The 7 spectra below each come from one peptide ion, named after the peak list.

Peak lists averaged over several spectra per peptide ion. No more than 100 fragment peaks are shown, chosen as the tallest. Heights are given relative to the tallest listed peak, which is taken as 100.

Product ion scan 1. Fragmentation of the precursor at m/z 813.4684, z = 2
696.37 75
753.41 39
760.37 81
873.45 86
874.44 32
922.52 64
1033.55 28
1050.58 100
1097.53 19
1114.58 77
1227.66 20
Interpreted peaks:
- 760.37: y6
- 873.45: y7
- 1114.58: y9
- 1227.66: y10
- 753.41: b7
- 1097.53: y9-NH3
- 874.44: y7 M+1
What it could be:
* GIDLIQLIIPDLM(+15.99)R: high, 90%
PTMs: oxidation on M13 | Backbone bonds with an ion: 4 of 13

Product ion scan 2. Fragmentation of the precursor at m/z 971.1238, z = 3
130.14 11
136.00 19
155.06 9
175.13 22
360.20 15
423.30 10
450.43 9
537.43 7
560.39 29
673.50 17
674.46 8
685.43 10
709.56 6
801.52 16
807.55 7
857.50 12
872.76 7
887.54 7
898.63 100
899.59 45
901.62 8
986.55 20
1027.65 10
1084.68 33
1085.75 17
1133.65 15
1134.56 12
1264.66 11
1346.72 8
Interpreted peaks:
- 175.13: y1
- 360.20: y3
- 560.39: y5
- 673.50: y6
- 801.52: y8
- 898.63: y9
- 1027.65: y10
- 1084.68: y11
- 1346.72: y13
- 423.30: b4
- 685.43: b6
- 857.50: b8
- 986.55: b9
- 1133.65: b10
- 1264.66: b11
- 674.46: y6 M+1
- 899.59: y9 M+1
- 1085.75: y11 M+1
- 1134.56: b10 M+1
What it could be:
* GEHVVYTAEFMVDSDFGEPGAITVANR: very high, 99%
PTMs: none | Backbone bonds with an ion: 15 of 26

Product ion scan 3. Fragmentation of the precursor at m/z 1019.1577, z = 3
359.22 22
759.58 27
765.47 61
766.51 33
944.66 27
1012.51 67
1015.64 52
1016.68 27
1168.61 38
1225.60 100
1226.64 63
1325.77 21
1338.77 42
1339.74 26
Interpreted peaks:
- 765.47: y6
- 1012.51: y8
- 1168.61: y10
- 1225.60: y11
- 1338.77: y12
- 759.58: b8
- 944.66: b10
- 1015.64: b11
- 1325.77: b13
- 766.51: y6 M+1
- 1016.68: b11 M+1
- 1226.64: y11 M+1
- 1339.74: y12 M+1
What it could be:
* HGPLAIGINAAYM(+15.99)QTYIGGVSC(+57.02)PYIC(+57.02)GR: high, 90%
PTMs: oxidation on M13, carbamidomethylation on C22 and carbamidomethylation on C26 | Backbone bonds with an ion: 9 of 27

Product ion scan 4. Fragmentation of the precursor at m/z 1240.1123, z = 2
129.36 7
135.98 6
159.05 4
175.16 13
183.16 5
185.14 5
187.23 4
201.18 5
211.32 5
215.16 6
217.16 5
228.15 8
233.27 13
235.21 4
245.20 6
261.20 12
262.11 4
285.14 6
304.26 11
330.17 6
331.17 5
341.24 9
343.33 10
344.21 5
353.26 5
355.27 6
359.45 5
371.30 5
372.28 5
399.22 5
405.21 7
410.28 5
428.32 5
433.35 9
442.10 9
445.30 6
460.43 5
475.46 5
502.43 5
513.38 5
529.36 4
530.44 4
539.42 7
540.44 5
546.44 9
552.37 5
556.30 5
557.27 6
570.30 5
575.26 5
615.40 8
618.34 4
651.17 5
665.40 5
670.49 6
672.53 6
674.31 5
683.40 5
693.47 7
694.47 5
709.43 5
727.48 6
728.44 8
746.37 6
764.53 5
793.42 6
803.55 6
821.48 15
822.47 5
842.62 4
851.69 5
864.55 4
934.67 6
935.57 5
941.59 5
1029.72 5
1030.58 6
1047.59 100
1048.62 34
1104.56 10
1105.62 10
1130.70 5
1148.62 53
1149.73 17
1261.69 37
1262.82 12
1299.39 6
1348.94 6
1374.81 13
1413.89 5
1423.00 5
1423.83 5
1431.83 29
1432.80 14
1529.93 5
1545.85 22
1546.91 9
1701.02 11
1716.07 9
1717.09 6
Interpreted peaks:
- 175.16: y1
- 304.26: y2
- 433.35: y3
- 546.44: y4
- 693.47: y5
- 1047.59: y8
- 1148.62: y9
- 1261.69: y10
- 1374.81: y11
- 1431.83: y12
- 1545.85: y13
- 1716.07: y15
- 261.20: b2
- 475.46: b4
- 1105.62: b10
- 1432.80: b13
- 1529.93: b14
- 529.36: y4-NH3
- 1130.70: y9-H2O
- 1413.89: y12-H2O
- 343.33: b3-NH3
- 746.37: b6-H2O
- 233.27: a2
- 793.42: a7
- 821.48: y6 or b7
- 1149.73: y9 M+1
- 1262.82: y10 M+1
- 1546.91: y13 M+1
- 1717.09: y15 M+1
What it could be:
* IFVDEC(+57.02)GLNGLLTPEQFLEER: very high, 99%
PTMs: carbamidomethylation on C6 | Backbone bonds with an ion: 15 of 20

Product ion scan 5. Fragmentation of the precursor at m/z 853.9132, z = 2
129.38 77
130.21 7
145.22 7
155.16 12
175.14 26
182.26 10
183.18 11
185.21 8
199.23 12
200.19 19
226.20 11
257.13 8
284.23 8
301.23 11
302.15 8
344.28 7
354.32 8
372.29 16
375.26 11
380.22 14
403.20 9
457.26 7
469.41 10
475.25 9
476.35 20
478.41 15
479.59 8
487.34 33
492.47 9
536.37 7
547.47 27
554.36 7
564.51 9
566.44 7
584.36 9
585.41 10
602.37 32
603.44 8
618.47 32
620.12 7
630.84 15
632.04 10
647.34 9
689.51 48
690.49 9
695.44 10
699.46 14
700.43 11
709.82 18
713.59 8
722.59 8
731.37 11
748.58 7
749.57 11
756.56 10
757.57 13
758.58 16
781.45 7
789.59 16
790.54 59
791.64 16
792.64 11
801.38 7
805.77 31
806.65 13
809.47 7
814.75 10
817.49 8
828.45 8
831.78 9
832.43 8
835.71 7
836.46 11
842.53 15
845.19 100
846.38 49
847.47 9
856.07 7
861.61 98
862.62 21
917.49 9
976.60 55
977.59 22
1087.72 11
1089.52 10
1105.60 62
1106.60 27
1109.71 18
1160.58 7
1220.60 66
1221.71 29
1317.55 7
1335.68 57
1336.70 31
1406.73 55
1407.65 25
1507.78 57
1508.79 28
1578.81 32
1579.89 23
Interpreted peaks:
- 175.14: y1
- 375.26: y3
- 476.35: y4
- 547.47: y5
- 618.47: y6
- 689.51: y7
- 790.54: y8
- 861.61: y9
- 976.60: y10
- 1105.60: y11
- 1220.60: y12
- 1335.68: y13
- 1406.73: y14
- 1507.78: y15
- 1578.81: y16
- 200.19: b2
- 301.23: b3
- 372.29: b4
- 487.34: b5
- 602.37: b6
- 731.37: b7
- 917.49: b9
- 1089.52: b11
- 1160.58: b12
- 257.13: y2-NH3
- 1317.55: y13-H2O
- 182.26: b2-H2O
- 183.18: b2-NH3
- 284.23: b3-NH3
- 354.32: b4-H2O
- 469.41: b5-H2O
- 584.36: b6-H2O
- 585.41: b6-NH3
- 713.59: b7-H2O
- 828.45: b8-H2O
- 536.37: b11-H2O++
- 344.28: a4
- 845.19: parent-H2O++
- 603.44: b6 M+1
- 690.49: y7 M+1
- 791.64: y8 M+1
- 862.62: y9 M+1
- 977.59: y10 M+1
- 1106.60: y11 M+1
- 1221.71: y12 M+1
- 1336.70: y13 M+1
- 1407.65: y14 M+1
- 1508.79: y15 M+1
- 1579.89: y16 M+1
What it could be:
* KATADDEDATAAATTVR: very high, 99%
PTMs: none | Backbone bonds with an ion: 15 of 16

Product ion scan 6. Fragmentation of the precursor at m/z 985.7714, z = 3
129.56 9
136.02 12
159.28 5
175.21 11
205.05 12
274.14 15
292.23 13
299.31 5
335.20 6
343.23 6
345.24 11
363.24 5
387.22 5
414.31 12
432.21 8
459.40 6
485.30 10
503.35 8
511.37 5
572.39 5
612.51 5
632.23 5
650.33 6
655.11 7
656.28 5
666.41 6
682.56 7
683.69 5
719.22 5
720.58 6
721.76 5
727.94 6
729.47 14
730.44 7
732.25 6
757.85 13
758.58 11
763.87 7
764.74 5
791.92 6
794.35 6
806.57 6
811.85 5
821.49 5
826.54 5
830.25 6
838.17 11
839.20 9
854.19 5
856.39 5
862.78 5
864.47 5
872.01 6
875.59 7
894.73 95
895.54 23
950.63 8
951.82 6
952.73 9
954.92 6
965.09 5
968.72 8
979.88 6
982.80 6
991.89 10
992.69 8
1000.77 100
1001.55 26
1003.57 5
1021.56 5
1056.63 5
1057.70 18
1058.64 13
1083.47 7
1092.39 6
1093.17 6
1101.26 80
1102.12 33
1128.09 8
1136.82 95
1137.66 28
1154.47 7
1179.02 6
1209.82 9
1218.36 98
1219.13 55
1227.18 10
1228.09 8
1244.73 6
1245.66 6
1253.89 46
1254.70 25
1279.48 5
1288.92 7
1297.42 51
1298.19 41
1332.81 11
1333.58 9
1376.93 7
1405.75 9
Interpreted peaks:
- 175.21: y1
- 459.40: y3
- 1021.56: y8
- 729.47: y12++
- 757.85: y13++
- 894.73: y15++
- 1000.77: y17++
- 1057.70: y18++
- 1101.26: y19++
- 1136.82: y20++
- 1218.36: y21++
- 1253.89: y22++
- 1297.42: y23++
- 1332.81: y24++
- 205.05: b2
- 292.23: b3
- 363.24: b4
- 274.14: b3-H2O
- 345.24: b4-H2O
- 432.21: b5-H2O
- 838.17: y14++ or b17-H2O++
- 991.89: y17-NH3++ or y17-H2O++
- 136.02: immonium Y
What it could be:
* FGSASAYASNPDLC(+57.02)GPPLESEC(+57.02)GEQRR: very high, 99%
PTMs: carbamidomethylation on C14 and carbamidomethylation on C22 | Backbone bonds with an ion: 15 of 26

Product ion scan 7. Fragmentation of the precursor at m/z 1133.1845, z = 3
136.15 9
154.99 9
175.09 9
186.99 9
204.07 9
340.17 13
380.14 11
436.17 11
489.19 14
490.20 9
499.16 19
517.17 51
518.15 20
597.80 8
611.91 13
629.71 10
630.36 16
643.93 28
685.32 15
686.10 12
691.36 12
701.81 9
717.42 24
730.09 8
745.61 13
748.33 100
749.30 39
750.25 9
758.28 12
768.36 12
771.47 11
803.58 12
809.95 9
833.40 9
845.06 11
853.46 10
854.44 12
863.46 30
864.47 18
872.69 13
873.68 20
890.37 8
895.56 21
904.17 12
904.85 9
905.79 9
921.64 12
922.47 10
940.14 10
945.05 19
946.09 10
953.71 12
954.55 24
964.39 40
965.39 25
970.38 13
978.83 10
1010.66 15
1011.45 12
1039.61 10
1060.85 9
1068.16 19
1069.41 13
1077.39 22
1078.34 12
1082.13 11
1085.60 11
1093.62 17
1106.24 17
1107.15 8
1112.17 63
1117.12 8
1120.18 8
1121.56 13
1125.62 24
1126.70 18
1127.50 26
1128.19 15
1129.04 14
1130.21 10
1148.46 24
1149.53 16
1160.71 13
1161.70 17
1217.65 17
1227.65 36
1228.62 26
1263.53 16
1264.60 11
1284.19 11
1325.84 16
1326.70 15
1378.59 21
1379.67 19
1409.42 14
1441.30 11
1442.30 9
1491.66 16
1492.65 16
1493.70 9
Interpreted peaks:
- 175.09: y1
- 436.17: y4
- 691.36: y7
- 748.33: y8
- 863.46: y9
- 964.39: y10
- 1077.39: y11
- 1148.46: y12
- 1263.53: y13
- 1378.59: y14
- 1491.66: y15
- 954.55: y19++
- 1441.30: y28++
- 154.99: b2
- 380.14: b5
- 517.17: b6
- 685.32: b8
- 643.93: b13++
- 717.42: b14++
- 1010.66: b20++
- 1068.16: b21++
- 1125.62: b22++
- 1217.65: b24++
- 1325.84: b26++
- 499.16: b6-H2O
- 945.05: b19-H2O++
- 489.19: y5-H2O or a6
- 136.15: immonium Y
- 518.15: b6 M+1
- 749.30: y8 M+1
- 864.47: y9 M+1
- 965.39: y10 M+1
- 1078.34: y11 M+1
- 1264.60: y13 M+1
- 1379.67: y14 M+1
- 1492.65: y15 M+1
What it could be:
* GPGPAHPAM(+15.99)PGYHFGDTTVIDDALTDGPSASSSR: very high, 99%
PTMs: oxidation on M9 | Backbone bonds with an ion: 18 of 33

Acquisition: The sample originates from Zea mays. The data were collected using HCD fragmentation. Fragment tolerance: 0.5 m/z.